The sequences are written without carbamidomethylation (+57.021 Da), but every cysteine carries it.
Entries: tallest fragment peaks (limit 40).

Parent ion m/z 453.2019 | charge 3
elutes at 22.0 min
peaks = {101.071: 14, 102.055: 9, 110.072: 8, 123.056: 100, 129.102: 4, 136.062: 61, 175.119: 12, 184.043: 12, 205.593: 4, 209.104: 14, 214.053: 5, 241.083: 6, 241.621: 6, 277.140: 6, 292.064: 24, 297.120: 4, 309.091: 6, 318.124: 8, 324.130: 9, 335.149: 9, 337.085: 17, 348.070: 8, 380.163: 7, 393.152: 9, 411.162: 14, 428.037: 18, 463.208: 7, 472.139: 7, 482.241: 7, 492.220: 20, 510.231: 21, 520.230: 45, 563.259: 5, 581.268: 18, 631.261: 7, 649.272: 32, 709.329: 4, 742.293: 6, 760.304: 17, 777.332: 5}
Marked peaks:
175.12 → y1 +R
335.15 → y2 +C
463.21 → y3 +Q
520.23 → y4 +G
649.27 → y5 +E
777.33 → y6 +Q
209.10 → b2 +AH
324.13 → b3 +D
411.16 → b4 +S
510.23 → b5 +V
581.27 → b6 +A
709.33 → b7 +Q
318.12 → y2-NH3
631.26 → y5-H2O
760.30 → y6-NH3
380.16 → y6-H2O^2
393.15 → b4-H2O
492.22 → b5-H2O
563.26 → b6-H2O
101.07 → imm. Q
102.06 → imm. E
110.07 → imm. H
Suggested sequence: AHDSVAQEGQCR
ID confidence: 99%
Also possible: none close
Modifications: only the fixed ones
Precursor mass error: -0.1 ppm
Share of listed intensity explained: 49%
Bond coverage: 10 of 11
Species: Mus musculus

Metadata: Sample source (organism): Mus musculus. Experimental condition: genotype: wild type. The proteins underwent trypsin digestion. Acquired on Q Exactive Plus with HCD.